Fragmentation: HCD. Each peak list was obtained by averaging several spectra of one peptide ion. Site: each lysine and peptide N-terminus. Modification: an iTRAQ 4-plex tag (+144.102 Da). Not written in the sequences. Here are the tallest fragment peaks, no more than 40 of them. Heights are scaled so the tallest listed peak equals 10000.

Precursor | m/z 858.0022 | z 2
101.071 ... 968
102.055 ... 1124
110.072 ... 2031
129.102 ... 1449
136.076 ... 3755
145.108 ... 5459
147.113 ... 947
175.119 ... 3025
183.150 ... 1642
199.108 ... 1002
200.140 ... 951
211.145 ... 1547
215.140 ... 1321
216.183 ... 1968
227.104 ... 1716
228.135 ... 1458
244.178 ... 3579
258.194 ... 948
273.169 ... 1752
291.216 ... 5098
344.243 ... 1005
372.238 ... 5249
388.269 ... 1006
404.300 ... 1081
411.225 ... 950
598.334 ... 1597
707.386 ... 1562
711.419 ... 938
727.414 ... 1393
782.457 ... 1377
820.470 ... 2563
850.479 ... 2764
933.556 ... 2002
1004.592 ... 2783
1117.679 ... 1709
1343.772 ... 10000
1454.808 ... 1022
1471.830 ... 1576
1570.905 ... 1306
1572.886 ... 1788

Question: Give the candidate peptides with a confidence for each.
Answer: VQPELAILAVNTFR
Match confidence: high

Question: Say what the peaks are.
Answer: imm. Q = 101.07 | imm. E = 102.06 | whole tag = 145.11 | y1 = 175.12 | internal PE-CO = 199.11 | a1 = 216.18 | internal PE = 227.10 | b1 = 244.18 | a2 = 344.24 | b2 = 372.24 | internal PELA = 411.23 | b4 = 598.33 | y6 = 707.39 | b5 = 711.42 | y13-H2O^2 = 727.41 | b6 = 782.46 | y7 = 820.47 | y8 = 933.56 | y9 = 1004.59 | y10 = 1117.68 | y12 = 1343.77 | y13-NH3 = 1454.81 | y13 = 1471.83

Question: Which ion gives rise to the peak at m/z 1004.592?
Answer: The annotation at m/z 1004.592 is y9, which stands for the last 9 residues (AILAVNTFR), charge 1+.